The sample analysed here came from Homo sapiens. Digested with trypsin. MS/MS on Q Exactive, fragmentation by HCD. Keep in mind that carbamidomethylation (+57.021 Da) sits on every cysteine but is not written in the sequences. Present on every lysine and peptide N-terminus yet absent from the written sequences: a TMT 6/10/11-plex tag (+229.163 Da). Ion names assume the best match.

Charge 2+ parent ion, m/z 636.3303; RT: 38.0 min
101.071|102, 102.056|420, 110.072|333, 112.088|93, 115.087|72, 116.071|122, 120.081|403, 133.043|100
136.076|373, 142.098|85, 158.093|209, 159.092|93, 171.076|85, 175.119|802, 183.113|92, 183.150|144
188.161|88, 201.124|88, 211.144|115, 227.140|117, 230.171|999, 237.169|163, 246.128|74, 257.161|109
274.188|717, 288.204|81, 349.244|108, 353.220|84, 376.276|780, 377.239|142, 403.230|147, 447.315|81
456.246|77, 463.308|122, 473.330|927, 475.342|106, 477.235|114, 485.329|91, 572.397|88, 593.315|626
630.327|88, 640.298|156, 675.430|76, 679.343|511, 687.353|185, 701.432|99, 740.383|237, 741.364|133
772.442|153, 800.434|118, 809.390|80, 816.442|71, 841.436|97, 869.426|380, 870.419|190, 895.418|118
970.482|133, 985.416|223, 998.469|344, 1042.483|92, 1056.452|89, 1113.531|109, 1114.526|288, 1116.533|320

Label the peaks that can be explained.
- 175.119: y1 +R
- 274.188: y2 +V
- 403.230: y3 +E
- 679.343: y5 +FE
- 895.418: y7 +TD
- 377.239: b1 +F
- 593.315: b3 +TD
- 740.383: b4 +F
- 869.426: b5 +E
- 998.469: b6 +E
- 158.093: y1-NH3
- 257.161: y2-NH3
- 349.244: a1
- 841.436: a5
- 102.056: imm. E
- 112.088: imm. R-NH3
- 120.081: imm. F
- 230.171: tag ion

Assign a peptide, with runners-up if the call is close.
{"FTDFEEVR": "99%"}
Probable second peptide in the scan: CSYTEDAQCIDGTIEVPK (4+), giving y1 376.276, y2 473.330, b2 477.235, y3 572.397, b3 640.298, b6 985.416, b7 1056.452